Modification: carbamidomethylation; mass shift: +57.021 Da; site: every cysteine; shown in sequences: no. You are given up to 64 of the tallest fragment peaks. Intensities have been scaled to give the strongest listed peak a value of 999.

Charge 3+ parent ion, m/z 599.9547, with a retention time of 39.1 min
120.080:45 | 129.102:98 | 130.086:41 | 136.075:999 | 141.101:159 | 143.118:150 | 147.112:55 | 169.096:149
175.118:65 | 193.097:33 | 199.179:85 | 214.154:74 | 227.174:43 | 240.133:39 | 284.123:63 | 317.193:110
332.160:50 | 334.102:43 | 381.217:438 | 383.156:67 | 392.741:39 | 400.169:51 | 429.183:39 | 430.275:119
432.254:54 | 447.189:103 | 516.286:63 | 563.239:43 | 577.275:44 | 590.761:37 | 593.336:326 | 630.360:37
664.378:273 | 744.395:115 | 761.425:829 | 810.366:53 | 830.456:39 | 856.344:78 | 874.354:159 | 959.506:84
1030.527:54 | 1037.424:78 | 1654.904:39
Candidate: LGEM(ox)PADSGYPAYLAAR - 0.99
Mods: oxidation on M4
Elemental formula: C79H120N20O26S
Share of listed intensity explained: 77%
Backbone bonds with an ion: 8 of 16
Species: Caenorhabditis elegans
Measured neutral mass: 1796.842 Da
Residues the ladder does not order: L1-M4, P5-G9
Ion assignments: 136.075 is immonium Y; 141.101 is int(PA-CO); 143.118 is a2; 169.096 is int(PA); 175.118 is y1; 284.123 is int(PAD); 317.193 is y3; 332.160 is int(YPA); 381.217 is y7^2+; 429.183 is b4-H2O; 430.275 is y4; 447.189 is b4; 593.336 is y5; 664.378 is y6; 744.395 is y7-NH3; 761.425 is y7; 856.344 is b9-H2O; 874.354 is b9; 1037.424 is b10

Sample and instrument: The analysed material came from Caenorhabditis elegans. Sample details: material: embryos; treatment: heat stress (26 °C); extract: GFP-Trap immunoprecipitation. Enzymatic digestion was performed using trypsin. Run on Orbitrap Exploris 480, fragmented with HCD.